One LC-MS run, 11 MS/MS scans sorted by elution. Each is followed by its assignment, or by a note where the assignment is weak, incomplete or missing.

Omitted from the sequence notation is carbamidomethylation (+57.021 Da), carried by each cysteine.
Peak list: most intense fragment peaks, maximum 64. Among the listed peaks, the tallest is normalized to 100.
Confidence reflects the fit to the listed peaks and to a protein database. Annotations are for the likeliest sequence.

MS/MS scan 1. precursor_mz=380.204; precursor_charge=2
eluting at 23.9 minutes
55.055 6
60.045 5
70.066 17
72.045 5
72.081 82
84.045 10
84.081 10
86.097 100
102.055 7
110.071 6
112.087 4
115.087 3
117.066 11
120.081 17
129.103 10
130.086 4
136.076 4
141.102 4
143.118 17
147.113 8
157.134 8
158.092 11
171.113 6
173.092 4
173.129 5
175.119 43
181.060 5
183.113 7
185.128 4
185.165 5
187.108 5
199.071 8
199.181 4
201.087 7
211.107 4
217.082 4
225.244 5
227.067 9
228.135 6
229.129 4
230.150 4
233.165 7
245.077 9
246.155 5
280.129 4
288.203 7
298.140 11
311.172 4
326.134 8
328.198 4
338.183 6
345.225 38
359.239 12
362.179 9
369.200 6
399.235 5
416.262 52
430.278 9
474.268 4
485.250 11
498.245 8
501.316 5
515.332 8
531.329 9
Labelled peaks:
m/z 175.119: y1 +R
m/z 288.203: y2 +L
m/z 345.225: y3 +G
m/z 416.262: y4 +A
m/z 515.332: y5 +V
m/z 245.077: b2 +ED
m/z 158.092: y1-NH3
m/z 328.198: y3-NH3
m/z 399.235: y4-NH3
m/z 227.067: b2-H2O
m/z 326.134: b3-H2O
m/z 102.055: a1
m/z 217.082: a2
m/z 143.118: int. VA-CO
m/z 171.113: int. VA
m/z 228.135: int. VAG
m/z 72.081: Imm-V
m/z 84.045: Imm-E-H2O
m/z 86.097: Imm-L/I
m/z 112.087: Imm-R-NH3
Candidate peptides:
1. EDVAGLR (0.85)

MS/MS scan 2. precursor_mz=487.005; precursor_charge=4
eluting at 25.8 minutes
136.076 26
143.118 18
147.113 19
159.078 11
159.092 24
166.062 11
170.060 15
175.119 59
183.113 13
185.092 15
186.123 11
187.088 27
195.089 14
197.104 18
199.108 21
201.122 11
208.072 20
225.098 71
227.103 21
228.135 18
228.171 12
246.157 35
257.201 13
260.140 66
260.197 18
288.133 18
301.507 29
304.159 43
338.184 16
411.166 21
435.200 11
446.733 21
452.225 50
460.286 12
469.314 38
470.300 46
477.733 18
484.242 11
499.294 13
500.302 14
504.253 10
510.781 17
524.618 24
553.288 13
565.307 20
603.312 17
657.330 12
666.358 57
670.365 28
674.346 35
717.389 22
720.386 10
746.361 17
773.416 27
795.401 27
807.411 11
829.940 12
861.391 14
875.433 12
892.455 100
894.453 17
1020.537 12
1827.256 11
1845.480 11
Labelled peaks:
m/z 175.119: y1 +R
m/z 338.184: y2 +Y
m/z 452.225: y3 +N
m/z 565.307: y4 +I
m/z 666.358: y5 +T
m/z 795.401: y6 +E
m/z 892.455: y7 +P
m/z 446.733: y7(2+)
m/z 1020.537: y8 +K
m/z 510.781: y8(2+)
m/z 717.389: y12(2+)
m/z 553.288: y14(3+) +SH
m/z 288.133: b2 +TW
m/z 435.200: y3-NH3
m/z 875.433: y7-NH3
m/z 260.140: a2
m/z 136.076: Imm-Y
m/z 159.092: Imm-W
Candidate peptides:
1. TWSHGEVKKPETINYR (0.99)

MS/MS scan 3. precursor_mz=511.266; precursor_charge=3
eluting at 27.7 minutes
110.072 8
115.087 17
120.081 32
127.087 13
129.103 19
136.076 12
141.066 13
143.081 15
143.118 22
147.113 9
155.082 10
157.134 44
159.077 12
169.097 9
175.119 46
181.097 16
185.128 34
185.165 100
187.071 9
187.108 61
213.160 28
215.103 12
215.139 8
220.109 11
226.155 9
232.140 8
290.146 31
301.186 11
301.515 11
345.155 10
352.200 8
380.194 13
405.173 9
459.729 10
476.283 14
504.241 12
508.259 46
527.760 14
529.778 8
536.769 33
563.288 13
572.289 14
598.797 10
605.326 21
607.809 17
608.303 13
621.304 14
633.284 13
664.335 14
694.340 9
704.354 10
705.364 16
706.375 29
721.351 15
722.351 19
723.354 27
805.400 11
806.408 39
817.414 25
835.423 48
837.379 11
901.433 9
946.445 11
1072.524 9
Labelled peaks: no ion series assigned
Candidate peptides: no confident match

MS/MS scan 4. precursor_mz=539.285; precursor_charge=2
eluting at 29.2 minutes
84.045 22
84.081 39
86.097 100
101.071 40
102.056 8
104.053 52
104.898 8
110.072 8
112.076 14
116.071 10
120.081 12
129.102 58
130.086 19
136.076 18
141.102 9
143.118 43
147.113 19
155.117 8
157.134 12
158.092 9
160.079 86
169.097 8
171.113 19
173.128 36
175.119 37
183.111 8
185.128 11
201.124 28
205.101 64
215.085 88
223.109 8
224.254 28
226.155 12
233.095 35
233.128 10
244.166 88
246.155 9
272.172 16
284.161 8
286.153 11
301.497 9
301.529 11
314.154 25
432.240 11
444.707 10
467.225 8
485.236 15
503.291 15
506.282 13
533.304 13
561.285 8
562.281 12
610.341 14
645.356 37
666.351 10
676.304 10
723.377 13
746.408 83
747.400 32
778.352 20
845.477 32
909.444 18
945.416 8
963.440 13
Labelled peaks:
m/z 147.113: y1 +K
m/z 244.166: y2 +P
m/z 645.356: y7
m/z 746.408: y8 +T
m/z 845.477: y9 +V
m/z 233.095: b2 +MT
m/z 129.102: y1-H2O
m/z 130.086: y1-NH3
m/z 226.155: y2-H2O
m/z 215.085: b2-H2O
m/z 314.154: b3-H2O
m/z 205.101: a2
m/z 173.128: int. TV-CO
m/z 183.111: int. TV-H2O
m/z 201.124: int. TV
m/z 84.081: Imm-K-NH3
m/z 86.097: Imm-L/I
m/z 104.053: Imm-M
Candidate peptides:
1. MTVTGGSSLPK (0.95)

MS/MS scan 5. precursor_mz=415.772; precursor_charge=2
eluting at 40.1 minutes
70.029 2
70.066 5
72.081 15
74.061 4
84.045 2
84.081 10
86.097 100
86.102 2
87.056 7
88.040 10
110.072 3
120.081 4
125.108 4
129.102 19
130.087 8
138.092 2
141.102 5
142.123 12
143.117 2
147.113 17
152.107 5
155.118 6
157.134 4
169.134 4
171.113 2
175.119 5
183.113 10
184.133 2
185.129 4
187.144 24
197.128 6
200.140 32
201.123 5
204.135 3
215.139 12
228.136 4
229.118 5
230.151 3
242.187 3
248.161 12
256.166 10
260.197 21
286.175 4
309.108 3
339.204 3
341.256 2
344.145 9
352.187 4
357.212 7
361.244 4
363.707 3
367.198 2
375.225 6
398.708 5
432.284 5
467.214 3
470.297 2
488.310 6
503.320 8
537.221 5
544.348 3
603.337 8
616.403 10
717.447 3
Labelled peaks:
m/z 147.113: y1 +K
m/z 248.161: y2 +T
m/z 361.244: y3 +I
m/z 432.284: y4 +A
m/z 503.320: y5 +A
m/z 616.403: y6 +L
m/z 717.447: y7 +T
m/z 215.139: b2 +LT
m/z 470.297: b5 +LAA
m/z 129.102: y1-H2O
m/z 130.087: y1-NH3
m/z 230.151: y2-H2O
m/z 197.128: b2-H2O
m/z 187.144: a2
m/z 157.134: int. LA-CO
m/z 185.129: int. LA
m/z 256.166: int. LAA
m/z 286.175: int. TLA
m/z 357.212: int. TLAA
m/z 74.061: Imm-T
m/z 84.081: Imm-K-NH3
m/z 86.097: Imm-L/I
Candidate peptides:
1. LTLAAITK (0.98)

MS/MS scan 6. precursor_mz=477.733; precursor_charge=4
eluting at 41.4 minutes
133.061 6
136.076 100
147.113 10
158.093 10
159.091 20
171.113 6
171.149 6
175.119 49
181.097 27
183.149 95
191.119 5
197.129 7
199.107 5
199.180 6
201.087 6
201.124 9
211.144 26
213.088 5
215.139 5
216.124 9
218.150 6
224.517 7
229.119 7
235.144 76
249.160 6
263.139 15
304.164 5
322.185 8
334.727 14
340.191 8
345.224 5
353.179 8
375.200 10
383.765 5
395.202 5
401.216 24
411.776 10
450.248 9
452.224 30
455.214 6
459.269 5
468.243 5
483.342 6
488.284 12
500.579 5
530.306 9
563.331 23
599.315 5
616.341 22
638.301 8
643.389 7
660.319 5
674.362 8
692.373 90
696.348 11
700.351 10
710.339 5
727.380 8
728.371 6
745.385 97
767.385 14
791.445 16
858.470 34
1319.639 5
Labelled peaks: no ion series assigned
Candidate peptides: no peptide assigned

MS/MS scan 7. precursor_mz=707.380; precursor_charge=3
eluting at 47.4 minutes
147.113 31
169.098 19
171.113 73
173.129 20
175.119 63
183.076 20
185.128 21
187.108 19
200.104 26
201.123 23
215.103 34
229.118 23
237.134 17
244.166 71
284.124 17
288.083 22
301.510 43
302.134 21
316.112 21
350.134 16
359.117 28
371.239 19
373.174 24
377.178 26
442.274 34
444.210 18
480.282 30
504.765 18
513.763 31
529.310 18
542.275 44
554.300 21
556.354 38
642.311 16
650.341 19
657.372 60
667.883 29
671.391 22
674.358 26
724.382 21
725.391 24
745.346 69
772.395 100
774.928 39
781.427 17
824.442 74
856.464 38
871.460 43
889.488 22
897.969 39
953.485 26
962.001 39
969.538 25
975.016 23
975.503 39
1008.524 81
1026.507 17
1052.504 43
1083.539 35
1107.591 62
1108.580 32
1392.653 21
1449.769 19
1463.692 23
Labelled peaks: no ion series assigned
Candidate peptides: unidentified

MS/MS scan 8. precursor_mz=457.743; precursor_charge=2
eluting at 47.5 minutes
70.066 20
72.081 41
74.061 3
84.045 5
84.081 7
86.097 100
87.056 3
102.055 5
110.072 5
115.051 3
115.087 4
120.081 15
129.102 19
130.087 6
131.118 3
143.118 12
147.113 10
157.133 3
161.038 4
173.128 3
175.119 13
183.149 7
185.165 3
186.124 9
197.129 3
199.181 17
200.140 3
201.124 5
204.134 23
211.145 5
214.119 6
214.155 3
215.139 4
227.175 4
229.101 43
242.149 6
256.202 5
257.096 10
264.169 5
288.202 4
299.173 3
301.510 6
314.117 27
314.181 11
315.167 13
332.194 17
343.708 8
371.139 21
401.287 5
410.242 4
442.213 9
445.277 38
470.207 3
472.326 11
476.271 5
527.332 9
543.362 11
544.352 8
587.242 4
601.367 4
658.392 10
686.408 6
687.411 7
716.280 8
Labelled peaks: no ion series assigned
Candidate peptides: not identified

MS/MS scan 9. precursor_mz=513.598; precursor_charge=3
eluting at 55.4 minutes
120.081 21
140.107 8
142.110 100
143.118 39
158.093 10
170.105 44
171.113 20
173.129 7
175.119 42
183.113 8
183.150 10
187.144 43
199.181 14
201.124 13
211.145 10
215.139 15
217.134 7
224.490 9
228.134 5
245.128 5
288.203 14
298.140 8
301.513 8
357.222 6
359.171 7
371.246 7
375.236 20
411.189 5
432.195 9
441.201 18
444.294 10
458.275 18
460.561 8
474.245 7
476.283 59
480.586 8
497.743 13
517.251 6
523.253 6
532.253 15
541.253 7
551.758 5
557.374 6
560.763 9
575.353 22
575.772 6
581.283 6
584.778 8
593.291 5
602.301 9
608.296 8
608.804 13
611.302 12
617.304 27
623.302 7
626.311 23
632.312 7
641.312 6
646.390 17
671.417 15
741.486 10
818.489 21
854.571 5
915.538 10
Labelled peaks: no ion series assigned
Candidate peptides: no reliable match

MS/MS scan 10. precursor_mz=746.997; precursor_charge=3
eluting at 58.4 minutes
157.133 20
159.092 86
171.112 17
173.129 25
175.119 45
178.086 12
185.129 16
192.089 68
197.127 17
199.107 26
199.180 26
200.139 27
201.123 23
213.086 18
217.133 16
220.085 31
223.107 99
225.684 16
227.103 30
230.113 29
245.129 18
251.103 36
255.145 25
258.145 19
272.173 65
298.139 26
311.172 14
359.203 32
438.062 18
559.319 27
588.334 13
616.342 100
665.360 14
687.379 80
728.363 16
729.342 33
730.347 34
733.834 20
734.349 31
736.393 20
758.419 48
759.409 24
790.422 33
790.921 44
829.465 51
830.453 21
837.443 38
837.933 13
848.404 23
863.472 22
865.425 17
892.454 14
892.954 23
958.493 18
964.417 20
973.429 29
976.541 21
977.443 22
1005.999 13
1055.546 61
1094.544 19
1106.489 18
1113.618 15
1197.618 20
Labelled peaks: no ion series assigned
Candidate peptides: no reliable match

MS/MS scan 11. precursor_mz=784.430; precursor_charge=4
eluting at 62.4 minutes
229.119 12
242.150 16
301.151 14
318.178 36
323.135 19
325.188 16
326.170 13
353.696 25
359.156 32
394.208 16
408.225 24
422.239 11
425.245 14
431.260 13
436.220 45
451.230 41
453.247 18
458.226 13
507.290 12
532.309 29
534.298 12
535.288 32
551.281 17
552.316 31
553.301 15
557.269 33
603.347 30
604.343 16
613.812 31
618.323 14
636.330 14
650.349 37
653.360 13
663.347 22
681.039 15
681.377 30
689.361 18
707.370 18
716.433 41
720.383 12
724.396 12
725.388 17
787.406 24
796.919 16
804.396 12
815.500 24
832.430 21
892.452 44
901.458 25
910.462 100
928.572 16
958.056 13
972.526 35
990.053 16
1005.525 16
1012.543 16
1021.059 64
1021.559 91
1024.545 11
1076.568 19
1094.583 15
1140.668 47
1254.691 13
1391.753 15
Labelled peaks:
m/z 318.178: y3 +NGK
m/z 431.260: y4 +L
m/z 532.309: y5 +T
m/z 603.347: y6 +A
m/z 716.433: y7 +L
m/z 815.500: y8 +V
m/z 928.572: y9 +L
m/z 1140.668: y11 +PD
m/z 1254.691: y12 +N
m/z 1391.753: y13 +H
m/z 972.526: y19(2+)
m/z 1021.059: y20(2+) +P
m/z 681.039: y20(3+)
m/z 453.247: b5
m/z 552.316: b6 +V
m/z 653.360: b7 +T
m/z 724.396: b8 +A
m/z 910.462: b10 +AD
m/z 1094.583: b12 +IA
m/z 301.151: y3-NH3
m/z 1012.543: y20-NH3(2+)
m/z 323.135: b4-NH3
m/z 436.220: b5-NH3
m/z 534.298: b6-H2O
m/z 535.288: b6-NH3
m/z 636.330: b7-NH3
m/z 707.370: b8-NH3
m/z 892.452: b10-H2O
m/z 1005.525: b11-H2O
m/z 1076.568: b12-H2O
m/z 229.119: int. DI
m/z 325.188: int. GPGL
m/z 326.170: int. PDL
m/z 359.156: int. TAAD
m/z 422.239: int. PPAGV
m/z 551.281: int. PPAGVE
m/z 553.301: int. PAGVEV
m/z 681.377: y20(3+) isotope
m/z 1021.559: y20(2+) isotope
Candidate peptides:
1. QGPGLVTAADIAPPAGVEVHNPDLVLATLNGK (0.99)

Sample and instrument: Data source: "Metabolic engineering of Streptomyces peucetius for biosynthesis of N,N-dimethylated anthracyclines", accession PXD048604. Organism of origin: Streptomyces peucetius subsp. caesius. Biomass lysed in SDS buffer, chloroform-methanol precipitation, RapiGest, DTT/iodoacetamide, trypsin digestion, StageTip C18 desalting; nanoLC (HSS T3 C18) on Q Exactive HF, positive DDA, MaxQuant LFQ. The digestion used trypsin. Spectra were acquired by HCD fragmentation; the instrument was Q Exactive HF.